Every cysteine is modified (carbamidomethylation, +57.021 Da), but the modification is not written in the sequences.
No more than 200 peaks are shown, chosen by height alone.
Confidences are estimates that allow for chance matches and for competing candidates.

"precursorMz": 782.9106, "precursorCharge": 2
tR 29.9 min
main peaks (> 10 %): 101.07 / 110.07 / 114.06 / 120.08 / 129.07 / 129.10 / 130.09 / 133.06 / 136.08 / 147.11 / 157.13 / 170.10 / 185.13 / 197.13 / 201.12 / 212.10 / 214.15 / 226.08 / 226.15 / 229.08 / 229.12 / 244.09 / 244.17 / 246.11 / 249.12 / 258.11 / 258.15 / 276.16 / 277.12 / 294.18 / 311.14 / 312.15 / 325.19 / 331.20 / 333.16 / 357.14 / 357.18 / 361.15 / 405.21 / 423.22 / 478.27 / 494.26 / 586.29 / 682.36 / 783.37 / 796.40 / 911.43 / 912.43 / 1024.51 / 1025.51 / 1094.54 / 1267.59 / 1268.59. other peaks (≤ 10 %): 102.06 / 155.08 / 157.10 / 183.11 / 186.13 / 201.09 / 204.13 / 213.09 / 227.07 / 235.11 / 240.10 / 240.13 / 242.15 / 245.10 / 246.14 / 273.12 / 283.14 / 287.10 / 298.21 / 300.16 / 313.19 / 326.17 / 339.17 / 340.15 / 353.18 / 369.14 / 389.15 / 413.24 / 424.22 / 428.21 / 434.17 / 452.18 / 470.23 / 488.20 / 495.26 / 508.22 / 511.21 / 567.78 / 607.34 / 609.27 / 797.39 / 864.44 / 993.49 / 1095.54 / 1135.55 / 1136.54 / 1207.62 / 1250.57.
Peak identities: 147.11 = y1 | 244.17 = y2 | 331.20 = y3 | 478.27 = y4 | 682.36 = y6 | 796.40 = y7 | 911.43 = y8 | 1024.51 = y9 | 1267.59 = y11 | 185.13 = b2 | 298.21 = b3 | 413.24 = b4 | 129.10 = y1-18 | 130.09 = y1-17 | 226.15 = y2-18 | 313.19 = y3-18 | 1135.55 = y10-17 | 567.78 = y10-18(2+) | 1250.57 = y11-17 | 157.13 = a2 | 287.10 = DNG internal | 300.16 = AID internal | 357.18 = IDQ internal | 428.21 = AIDQ internal | 434.17 = DNGF internal | 101.07 = imm. Q | 120.08 = imm. F | 186.13 = b2+i | 912.43 = y8+i | 1268.59 = y11+i
Best match: LAIDQIDNGFFSPK (confidence 0.90)
Chemical formula: C72H109N17O22
Share of listed intensity explained: 41%
Backbone bonds with an ion: 11 of 13
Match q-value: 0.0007
From protein: Alpha-1,4 glucan phosphorylase (PYGL, A0A9L0TSV9)
Protein positions: 741-754
Measured neutral mass: 1563.807 Da

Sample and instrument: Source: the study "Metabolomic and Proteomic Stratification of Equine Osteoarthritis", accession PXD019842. The sample was sourced from Equus caballus. Sample details: material: synovial fluid; extract: ProteoMiner depleted. Cleavage enzyme: trypsin. Instrument = Q Exactive.